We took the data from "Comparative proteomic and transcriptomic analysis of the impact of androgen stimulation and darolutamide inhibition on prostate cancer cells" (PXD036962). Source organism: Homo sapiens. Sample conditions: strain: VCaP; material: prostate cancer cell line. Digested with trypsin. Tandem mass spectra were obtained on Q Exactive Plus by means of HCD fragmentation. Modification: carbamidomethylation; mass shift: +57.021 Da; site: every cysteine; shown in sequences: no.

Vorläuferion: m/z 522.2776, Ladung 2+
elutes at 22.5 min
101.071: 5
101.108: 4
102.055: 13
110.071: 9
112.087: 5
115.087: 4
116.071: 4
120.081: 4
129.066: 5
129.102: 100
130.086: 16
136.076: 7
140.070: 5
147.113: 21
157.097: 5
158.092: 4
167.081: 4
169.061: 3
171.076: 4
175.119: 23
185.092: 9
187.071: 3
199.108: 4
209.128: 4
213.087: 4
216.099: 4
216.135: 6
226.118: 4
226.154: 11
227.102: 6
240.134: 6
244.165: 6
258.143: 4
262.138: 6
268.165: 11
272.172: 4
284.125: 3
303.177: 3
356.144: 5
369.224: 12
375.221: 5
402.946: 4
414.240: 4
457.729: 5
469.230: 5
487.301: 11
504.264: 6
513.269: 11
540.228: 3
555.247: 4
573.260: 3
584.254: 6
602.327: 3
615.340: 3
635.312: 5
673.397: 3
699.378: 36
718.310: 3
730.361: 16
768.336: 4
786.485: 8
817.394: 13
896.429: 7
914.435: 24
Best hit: ESKPDALAGR
ID confidence: good, 95%
PTMs: none; Chemical formula: C43H74N14O16; Monoisotopic mass: 1042.5407 Da; Precursor neutral mass: 1042.541 Da; Residues whose order the peaks leave open: E1-S2, A6-L7, A8-G9
Fragment assignments:
mz,ion
101.108,immonium K
102.055,a1
112.087,immonium R-NH3
158.092,y1-NH3
175.119,y1
284.125,int. PDA
303.177,y3
414.240,y8^2+
487.301,y5
513.269,precursor-H2O^2+
540.228,b5-NH3
602.327,y6
699.378,y7
Likely also present: KPSPEELDK, charge 2, m/z 521.77; its peaks: y1 147.113, b2 226.154, y2 262.138, y3 375.221, y4 504.264, y6 730.361, y7 817.394